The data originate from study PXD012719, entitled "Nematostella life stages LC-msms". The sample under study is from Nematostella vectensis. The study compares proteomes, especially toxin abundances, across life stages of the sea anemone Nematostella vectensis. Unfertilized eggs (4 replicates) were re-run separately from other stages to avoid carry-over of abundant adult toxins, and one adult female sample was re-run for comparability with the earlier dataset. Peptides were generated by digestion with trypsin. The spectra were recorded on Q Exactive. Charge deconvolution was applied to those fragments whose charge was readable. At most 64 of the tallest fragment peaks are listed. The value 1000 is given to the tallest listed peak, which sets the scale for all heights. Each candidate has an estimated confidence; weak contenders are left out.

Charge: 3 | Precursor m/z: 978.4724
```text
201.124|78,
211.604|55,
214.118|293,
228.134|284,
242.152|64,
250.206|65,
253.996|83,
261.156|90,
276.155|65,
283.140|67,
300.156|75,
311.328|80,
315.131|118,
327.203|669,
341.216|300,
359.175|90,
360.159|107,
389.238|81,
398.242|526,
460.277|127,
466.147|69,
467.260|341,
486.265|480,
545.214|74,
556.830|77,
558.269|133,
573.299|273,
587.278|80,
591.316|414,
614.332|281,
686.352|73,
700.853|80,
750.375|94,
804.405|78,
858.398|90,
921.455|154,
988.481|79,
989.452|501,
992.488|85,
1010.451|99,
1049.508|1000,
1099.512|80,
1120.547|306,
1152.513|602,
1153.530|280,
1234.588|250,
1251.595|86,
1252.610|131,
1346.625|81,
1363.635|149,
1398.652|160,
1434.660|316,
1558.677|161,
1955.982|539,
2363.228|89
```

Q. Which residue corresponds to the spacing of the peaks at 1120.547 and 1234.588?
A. The spacing of 114.041 matches asparagine (N), whose residue mass is 114.043.

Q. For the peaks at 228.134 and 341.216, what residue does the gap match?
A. That is a gap of 113.082, so it matches leucine or isoleucine (L/I) (residue mass 113.084).

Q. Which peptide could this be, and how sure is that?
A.
1) GGIIMDVTNAEEAVVAENAGAC[Carbamidomethyl]AVMALEK | 99%

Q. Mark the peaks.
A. y2 (276.155) | y3 (389.238) | y4 (460.277) | y5 (591.316) | y8 (921.455) | y9 (992.488) | y10 (1049.508) | y11 (1120.547) | y12 (1234.588) | y13 (1363.635) | y14 (1434.660) | b3 (228.134) | b4 (341.216) | b6 (587.278) | b7 (686.352) | y5-18 (573.299) | internal EAV (300.156) | internal NAE (315.131) | internal IMD (360.159)

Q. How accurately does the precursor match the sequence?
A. Theoretical m/z 978.4733; mass error -0.9 ppm.

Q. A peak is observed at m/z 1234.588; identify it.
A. That's y12 at m/z 1234.588, in other words the last 12 residues (NAGACAVMALEK), charge 1+.

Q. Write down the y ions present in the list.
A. y2, y3, y4, y5, y8, y9, y10, y11, y12, y13 and y14.